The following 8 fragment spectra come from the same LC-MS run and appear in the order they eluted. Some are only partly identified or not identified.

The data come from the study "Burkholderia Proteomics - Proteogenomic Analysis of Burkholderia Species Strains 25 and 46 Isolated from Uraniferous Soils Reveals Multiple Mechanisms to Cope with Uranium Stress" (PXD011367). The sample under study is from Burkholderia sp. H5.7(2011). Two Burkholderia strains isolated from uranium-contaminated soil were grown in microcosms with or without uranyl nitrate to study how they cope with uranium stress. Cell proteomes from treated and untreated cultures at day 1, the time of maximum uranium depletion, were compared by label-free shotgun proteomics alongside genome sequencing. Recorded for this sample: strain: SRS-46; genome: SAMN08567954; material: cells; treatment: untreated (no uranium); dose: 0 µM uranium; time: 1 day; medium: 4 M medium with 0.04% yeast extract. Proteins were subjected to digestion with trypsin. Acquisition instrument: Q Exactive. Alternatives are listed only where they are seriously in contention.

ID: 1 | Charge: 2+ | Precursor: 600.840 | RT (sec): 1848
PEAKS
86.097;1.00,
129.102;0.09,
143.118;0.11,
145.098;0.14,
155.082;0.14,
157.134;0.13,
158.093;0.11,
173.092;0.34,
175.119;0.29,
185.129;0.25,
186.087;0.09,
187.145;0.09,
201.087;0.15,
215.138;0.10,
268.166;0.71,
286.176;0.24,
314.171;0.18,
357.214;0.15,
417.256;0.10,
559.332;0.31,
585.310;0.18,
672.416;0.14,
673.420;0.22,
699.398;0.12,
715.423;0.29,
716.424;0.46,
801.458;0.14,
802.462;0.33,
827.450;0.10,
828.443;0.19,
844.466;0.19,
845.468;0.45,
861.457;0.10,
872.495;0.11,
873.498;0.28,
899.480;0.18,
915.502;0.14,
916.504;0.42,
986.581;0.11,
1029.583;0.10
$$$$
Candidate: ATLAELGQAK(carb)R [good]
Modifications: carbamylation on K10 | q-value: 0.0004
Ions assigned: 86.097 -> L/I immonium, 145.098 -> a2+, 155.082 -> b2-H2O+, 157.134 -> LA-CO internal, 158.093 -> y1-NH3+, 173.092 -> b2+, 175.119 -> y1+, 185.129 -> LA internal, 186.087 -> GQ internal, 187.145 -> TL-CO internal, 201.087 -> AE internal, 215.138 -> TL internal, 268.166 -> b3-H2O+, 286.176 -> b3+, 314.171 -> LAE internal, 357.214 -> b4+, 417.256 -> y3+, 585.310 -> y5-NH3+, 715.423 -> y6+, 844.466 -> y7+, 915.502 -> y8+

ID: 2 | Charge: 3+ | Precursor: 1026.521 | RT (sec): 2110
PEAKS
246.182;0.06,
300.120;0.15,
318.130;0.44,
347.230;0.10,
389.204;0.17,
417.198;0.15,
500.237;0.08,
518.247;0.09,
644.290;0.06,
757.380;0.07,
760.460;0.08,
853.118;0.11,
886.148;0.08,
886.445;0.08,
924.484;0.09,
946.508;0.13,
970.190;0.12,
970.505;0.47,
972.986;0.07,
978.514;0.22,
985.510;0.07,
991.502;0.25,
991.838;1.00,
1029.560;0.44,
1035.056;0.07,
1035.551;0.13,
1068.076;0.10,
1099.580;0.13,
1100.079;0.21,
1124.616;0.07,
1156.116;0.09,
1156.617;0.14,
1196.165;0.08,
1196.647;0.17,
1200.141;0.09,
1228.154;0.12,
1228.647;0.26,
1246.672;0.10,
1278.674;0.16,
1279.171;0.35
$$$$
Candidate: not identified

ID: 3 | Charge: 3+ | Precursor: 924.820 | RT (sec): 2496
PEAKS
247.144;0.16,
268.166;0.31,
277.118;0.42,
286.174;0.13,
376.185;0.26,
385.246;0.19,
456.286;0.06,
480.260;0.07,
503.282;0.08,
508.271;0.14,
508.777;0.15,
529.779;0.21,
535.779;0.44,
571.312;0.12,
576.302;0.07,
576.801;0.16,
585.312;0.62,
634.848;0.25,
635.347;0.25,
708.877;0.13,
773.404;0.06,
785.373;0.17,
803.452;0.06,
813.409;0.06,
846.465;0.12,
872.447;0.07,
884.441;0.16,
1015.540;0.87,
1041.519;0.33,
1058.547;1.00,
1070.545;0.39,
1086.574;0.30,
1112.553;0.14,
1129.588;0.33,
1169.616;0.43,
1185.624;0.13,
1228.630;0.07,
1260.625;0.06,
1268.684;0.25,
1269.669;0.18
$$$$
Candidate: ATLVADKNEQVVFEVAPDATK(carb)QEVK [good]
Modifications: carbamylation on K21 | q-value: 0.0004
Ions assigned: 247.144 -> VF internal, 268.166 -> b3-H2O+, 277.118 -> FE internal, 286.174 -> b3+, 376.185 -> VFE internal, 385.246 -> b4+, 456.286 -> b5+, 503.282 -> y4+, 529.779 -> y9++, 535.779 -> b10++, 571.312 -> b6+, 576.302 -> b11-H2O++, 576.801 -> b11-NH3++, 585.312 -> b11++, 634.848 -> b12++, 635.347 -> b12++ 13C, 846.465 -> y7+, 1041.519 -> y9-NH3+, 1058.547 -> y9+, 1070.545 -> b10+, 1112.553 -> y10-NH3+, 1129.588 -> y10+, 1169.616 -> b11+, 1268.684 -> b12+

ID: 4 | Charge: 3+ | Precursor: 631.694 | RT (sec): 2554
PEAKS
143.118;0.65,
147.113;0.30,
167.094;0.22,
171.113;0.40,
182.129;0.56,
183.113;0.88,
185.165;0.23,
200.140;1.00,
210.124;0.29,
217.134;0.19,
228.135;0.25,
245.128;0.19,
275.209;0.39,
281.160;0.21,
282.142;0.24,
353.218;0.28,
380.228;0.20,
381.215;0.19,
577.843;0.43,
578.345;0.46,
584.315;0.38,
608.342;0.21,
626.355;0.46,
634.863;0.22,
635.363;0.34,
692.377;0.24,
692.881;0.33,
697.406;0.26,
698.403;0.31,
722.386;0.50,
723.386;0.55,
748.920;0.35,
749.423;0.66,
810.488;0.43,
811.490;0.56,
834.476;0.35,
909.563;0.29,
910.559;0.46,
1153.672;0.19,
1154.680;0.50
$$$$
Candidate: QVAVLDNPFVLLH(cam)DKK [tentative]; or QVAVLDNPFVLLHD(cam)KK [speculative]
Ions assigned, assuming the first: 147.113 -> y1+, 200.140 -> a2+, 210.124 -> b2-H2O+, 228.135 -> b2+, 275.209 -> y2+, 281.160 -> b3-H2O+, 282.142 -> b3-NH3+, 380.228 -> b4-H2O+, 381.215 -> b4-NH3+, 584.315 -> y4+, 608.342 -> b6-H2O+, 626.355 -> b6+, 697.406 -> y5+, 722.386 -> b7-H2O+, 810.488 -> y6+, 909.563 -> y7+, 1153.672 -> y9+

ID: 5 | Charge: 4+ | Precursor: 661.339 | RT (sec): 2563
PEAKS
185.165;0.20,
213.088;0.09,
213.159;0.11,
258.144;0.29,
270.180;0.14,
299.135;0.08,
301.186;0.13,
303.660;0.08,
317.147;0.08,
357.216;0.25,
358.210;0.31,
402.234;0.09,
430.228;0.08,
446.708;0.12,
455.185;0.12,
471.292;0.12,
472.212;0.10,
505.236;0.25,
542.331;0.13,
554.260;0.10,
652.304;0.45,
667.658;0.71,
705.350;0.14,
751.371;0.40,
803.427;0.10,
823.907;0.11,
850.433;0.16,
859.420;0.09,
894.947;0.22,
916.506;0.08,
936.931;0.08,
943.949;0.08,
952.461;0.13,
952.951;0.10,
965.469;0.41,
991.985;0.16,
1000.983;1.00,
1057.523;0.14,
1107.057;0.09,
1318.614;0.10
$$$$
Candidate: TASGIVIPDAAAEKPDQGEVLAIGPGK with a calcium ion in place of two protons (+37.947 Da); the site is not settled [good]
Ions assigned: 185.165 -> IV-CO internal, 213.088 -> PD internal, 213.159 -> IV internal, 258.144 -> EK internal, 270.180 -> GIV internal, 299.135 -> b4-H2O+, 301.186 -> y3+, 317.147 -> b4+, 357.216 -> SGIV internal, 358.210 -> y4+, 402.234 -> a5+, 430.228 -> b5+, 471.292 -> y5+, 542.331 -> y6+, 667.658 -> y20+++, 705.350 -> y21+++, 823.907 -> y16++, 850.433 -> y17-H2O++, 859.420 -> y17++, 894.947 -> y18++, 943.949 -> y19-NH3++, 952.461 -> y19++, 991.985 -> y20-H2O++, 1000.983 -> y20++, 1057.523 -> y21++, 1107.057 -> y22++, 1318.614 -> y13+

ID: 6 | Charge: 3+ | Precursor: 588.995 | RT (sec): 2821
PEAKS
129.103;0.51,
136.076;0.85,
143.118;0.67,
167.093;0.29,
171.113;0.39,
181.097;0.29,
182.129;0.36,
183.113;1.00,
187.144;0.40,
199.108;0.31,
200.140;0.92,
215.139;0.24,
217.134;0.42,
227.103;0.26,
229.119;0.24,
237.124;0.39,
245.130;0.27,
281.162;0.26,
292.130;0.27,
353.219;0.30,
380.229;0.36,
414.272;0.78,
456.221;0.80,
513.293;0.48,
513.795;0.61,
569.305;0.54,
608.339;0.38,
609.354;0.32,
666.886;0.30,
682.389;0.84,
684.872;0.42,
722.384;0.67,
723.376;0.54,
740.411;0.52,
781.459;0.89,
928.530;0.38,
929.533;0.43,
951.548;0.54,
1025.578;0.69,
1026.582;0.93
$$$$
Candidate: QVAVLDNPFVLLH(cam)DK [speculative]; or QVAVLDNPFVLLHD(cam)K [speculative]
Ions assigned, assuming the first: 129.103 -> y1-H2O+, 200.140 -> a2+, 281.162 -> b3-H2O+, 380.229 -> b4-H2O+, 456.221 -> y3+, 513.293 -> y8++, 513.795 -> y8++ 13C, 569.305 -> y4+, 608.339 -> b6-H2O+, 682.389 -> y5+, 722.384 -> b7-H2O+, 781.459 -> y6+, 928.530 -> y7+, 929.533 -> y7+ 13C, 1025.578 -> y8+

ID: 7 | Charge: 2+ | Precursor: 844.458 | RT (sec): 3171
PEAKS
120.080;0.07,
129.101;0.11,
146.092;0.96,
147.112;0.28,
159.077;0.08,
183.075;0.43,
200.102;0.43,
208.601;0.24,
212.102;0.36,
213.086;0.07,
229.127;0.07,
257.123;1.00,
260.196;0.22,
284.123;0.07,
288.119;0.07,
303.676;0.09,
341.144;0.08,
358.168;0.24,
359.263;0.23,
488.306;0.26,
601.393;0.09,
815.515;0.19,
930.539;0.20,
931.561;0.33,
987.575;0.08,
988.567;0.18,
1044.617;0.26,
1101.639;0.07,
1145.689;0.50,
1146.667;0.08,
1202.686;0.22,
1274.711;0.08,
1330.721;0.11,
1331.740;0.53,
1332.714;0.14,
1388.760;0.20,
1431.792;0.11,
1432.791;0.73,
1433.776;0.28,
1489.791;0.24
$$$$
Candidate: (cam)-AQTGETLDTLLEVIK [tentative]; or AQTGE(cam)TLDTLLEVIK [speculative]
Ions assigned, assuming the first: 129.101 -> y1-H2O+, 147.112 -> y1+, 229.127 -> a2+, 257.123 -> b2+, 260.196 -> y2+, 288.119 -> TGE internal, 341.144 -> b3-NH3+, 358.168 -> b3+, 359.263 -> y3+, 488.306 -> y4+, 601.393 -> y5+, 815.515 -> y7+, 930.539 -> y8+, 1330.721 -> y12+, 1431.792 -> y13+

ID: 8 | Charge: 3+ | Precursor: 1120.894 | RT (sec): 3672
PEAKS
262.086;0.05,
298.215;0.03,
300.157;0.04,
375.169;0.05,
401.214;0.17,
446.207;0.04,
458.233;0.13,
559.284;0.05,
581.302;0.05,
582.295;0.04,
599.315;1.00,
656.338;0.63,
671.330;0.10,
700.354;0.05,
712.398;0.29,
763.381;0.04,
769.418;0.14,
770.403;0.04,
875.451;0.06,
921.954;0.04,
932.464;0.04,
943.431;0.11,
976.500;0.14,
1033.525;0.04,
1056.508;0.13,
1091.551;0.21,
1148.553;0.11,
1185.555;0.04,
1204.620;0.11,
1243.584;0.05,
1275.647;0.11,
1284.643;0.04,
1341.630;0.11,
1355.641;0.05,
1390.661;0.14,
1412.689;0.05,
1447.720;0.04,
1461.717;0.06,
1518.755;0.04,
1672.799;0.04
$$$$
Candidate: LALEGDTGE(cam)LGEVAIM(ox)NLADALDTYIPTPER [tentative]; or LALEGD(cam)TGELGEVAIM(ox)NLADALDTYIPTPER [speculative]; or LALE(cam)GDTGELGEVAIM(ox)NLADALDTYIPTPER [speculative]; or (cam)-LALEGDTGELGEVAIM(ox)NLADALDTYIPTPER [speculative]
Ions assigned, assuming the first: 262.086 -> M(ox)N internal, 298.215 -> b3+, 300.157 -> y5++, 375.169 -> IM(ox)N internal, 401.214 -> y3+, 446.207 -> AIM(ox)N internal, 581.302 -> b6-H2O+, 582.295 -> y5-NH3+, 599.315 -> b6+, 700.354 -> b7+, 712.398 -> y6+, 875.451 -> y7+, 943.431 -> b9+, 976.500 -> y8+, 1056.508 -> b10+, 1091.551 -> y9+, 1204.620 -> y10+, 1275.647 -> y11+, 1341.630 -> b13+, 1390.661 -> y12+, 1412.689 -> b14+, 1461.717 -> y13+, 1672.799 -> b16+